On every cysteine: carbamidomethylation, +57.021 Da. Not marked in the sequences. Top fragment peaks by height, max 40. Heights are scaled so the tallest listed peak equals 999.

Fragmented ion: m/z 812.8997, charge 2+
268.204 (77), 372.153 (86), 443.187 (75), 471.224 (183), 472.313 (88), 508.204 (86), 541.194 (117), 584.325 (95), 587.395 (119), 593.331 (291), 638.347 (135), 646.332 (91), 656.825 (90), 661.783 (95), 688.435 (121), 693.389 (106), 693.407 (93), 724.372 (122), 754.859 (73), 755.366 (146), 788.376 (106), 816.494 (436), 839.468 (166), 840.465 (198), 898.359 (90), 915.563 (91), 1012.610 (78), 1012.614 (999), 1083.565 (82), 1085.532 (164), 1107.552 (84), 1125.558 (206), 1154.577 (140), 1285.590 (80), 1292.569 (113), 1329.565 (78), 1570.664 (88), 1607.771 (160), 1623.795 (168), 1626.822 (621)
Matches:
#1 VQNEADEFVDFLAK, 60%
Peak annotations:
593.33: y5
839.47: y7
1154.58: y10
471.22: b4
754.86: y13-NH3^2+

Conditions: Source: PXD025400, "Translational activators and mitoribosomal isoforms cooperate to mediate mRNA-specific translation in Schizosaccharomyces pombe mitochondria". Sample organism: Schizosaccharomyces pombe 927. Sample details: material: mitochondria; extract: anti-cMyc immunoprecipitate. The digest was prepared with trypsin. Recorded on timsTOF Pro.